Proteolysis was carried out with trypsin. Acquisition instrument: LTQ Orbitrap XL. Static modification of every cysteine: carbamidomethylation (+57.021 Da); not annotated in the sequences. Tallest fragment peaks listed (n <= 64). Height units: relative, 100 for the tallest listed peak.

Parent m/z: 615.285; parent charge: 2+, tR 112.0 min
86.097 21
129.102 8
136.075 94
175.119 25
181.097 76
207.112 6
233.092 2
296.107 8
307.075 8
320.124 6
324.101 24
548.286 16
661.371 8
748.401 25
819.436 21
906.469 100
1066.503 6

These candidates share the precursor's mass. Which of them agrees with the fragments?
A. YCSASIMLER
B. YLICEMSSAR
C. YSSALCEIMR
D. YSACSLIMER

A.

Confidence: very strong
Labelled peaks: {"175.119": "y1", "548.286": "y4", "661.371": "y5", "748.401": "y6", "819.436": "y7", "906.469": "y8", "1066.503": "y9", "324.101": "b2", "296.107": "a2", "86.097": "imm L/I", "136.075": "imm Y"}